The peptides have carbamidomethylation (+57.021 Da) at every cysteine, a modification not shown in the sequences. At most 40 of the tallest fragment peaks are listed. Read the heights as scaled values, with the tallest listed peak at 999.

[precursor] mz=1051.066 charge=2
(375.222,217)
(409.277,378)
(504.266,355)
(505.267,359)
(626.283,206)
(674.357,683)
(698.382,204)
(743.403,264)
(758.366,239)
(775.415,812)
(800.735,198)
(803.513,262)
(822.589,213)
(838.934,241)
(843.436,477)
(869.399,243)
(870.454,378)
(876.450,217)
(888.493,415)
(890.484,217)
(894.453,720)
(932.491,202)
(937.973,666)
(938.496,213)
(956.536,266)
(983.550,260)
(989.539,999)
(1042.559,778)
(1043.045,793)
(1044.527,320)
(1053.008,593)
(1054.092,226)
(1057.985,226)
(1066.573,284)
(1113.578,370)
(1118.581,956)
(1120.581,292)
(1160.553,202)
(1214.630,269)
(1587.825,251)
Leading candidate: ILSLSNNQIETITGLEDLK, probability 0.99
Bonds covered: 11 of 18; Stretches of unproven order: L4-S5, N6-Q8, G14-L15, D17-K19
Identified fragments:
375.22  y3
504.27  y4
674.36  y6
775.42  y7
888.49  y8
989.54  y9
1118.58  y10
1587.83  y14
894.45  y16++
937.97  y17++
870.45  b8
983.55  b9
1214.63  y11-NH3
409.28  b4-H2O
1042.56  parent-NH3++

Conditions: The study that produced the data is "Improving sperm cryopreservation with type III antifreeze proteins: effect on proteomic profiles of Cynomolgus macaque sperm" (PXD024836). Recorded for this sample: organism: Macaca fascicularis; material: sperm. Enzyme used for proteolysis: trypsin. The measurements were made on timsTOF Pro.